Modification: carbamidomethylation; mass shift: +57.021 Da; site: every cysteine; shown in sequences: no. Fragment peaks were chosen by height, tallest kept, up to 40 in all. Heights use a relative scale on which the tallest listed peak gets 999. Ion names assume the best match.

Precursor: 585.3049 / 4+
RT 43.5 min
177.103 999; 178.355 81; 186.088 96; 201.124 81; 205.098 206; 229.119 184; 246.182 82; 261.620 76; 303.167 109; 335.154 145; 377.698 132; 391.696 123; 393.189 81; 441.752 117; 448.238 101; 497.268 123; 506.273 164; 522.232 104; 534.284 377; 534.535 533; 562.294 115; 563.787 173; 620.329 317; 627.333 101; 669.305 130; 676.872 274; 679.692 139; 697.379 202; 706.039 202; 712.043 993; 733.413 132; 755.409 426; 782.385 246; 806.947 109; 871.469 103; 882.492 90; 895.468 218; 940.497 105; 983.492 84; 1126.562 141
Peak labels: 246.182 -> y2 +VK; 697.379 -> y5 +WQH; 882.492 -> y7 +GK; 441.752 -> y7^2+; 506.273 -> y8^2+ +E; 1126.562 -> y9 +D; 563.787 -> y9^2+; 620.329 -> y10^2+ +L; 676.872 -> y11^2+ +L; 733.413 -> y12^2+ +L; 806.947 -> y13^2+ +F; 871.469 -> y14^2+ +E; 679.692 -> y17^3+ +GTH; 712.043 -> y18^3+ +P; 534.284 -> y18^4+; 205.098 -> b2 +GF; 497.268 -> y8-H2O^2+; 177.103 -> a2; 201.124 -> internal LD-CO; 229.119 -> internal LD; 393.189 -> internal PGTH; 522.232 -> internal PGTHE; 669.305 -> internal PGTHEF; 534.535 -> y18^4+ M+1
Peptide: GFPGTHEFLLLDEGKWQHVK
Estimated probability: 0.99
Formula: C110H160N28O29; Error: -0.0 ppm; Explained intensity: 71%; Bond coverage: 12 of 19; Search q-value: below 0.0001; Measured neutral mass: 2337.190 Da; Order taken from the database: G1-F2, G4-H6, G14-K15, W16-H18, V19-K20

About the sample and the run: Organism(s): Arabidopsis thaliana. Sample conditions: material: whole seedlings; time: 11 days old. Proteins were subjected to digestion with trypsin. Setup: Orbitrap Fusion Lumos, HCD.